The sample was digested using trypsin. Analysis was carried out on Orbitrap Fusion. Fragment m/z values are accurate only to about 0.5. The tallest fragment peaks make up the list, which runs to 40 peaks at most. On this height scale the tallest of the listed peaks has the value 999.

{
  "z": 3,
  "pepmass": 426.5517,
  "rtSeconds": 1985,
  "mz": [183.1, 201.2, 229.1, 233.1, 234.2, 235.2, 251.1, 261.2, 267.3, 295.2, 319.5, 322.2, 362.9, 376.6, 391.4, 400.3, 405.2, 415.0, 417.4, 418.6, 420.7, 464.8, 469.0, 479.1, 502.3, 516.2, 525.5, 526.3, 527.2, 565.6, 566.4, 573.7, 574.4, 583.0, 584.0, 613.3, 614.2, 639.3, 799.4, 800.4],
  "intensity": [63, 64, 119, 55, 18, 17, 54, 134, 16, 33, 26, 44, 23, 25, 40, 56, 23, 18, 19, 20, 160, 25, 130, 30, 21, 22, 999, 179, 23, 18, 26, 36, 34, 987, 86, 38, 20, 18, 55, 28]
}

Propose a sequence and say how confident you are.
- LDIHWSGFFR, confident

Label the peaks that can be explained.
y2 = 322.2 | y4 = 526.3 | y5 = 613.3 | y6 = 799.4 | y6^2 = 400.3 | y7^2 = 469.0 | y8^2 = 525.5 | y9^2 = 583.0 | b2 = 229.1 | b7^2 = 405.2 | a2 = 201.2 | prec-H2O^3 = 420.7 | y4 iso1 = 527.2 | y5 iso1 = 614.2 | y6 iso1 = 800.4

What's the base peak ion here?
The peak at m/z 525.5 belongs to y8^2, i.e. the last 8 residues (IHWSGFFR), charge 2+.

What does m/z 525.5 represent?
m/z: 525.5 | Ion: y8^2 | Description: the last 8 residues (IHWSGFFR), charge 2+

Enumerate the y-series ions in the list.
y2, y4, y5, y6, y7, y8 and y9.

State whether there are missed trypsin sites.
No.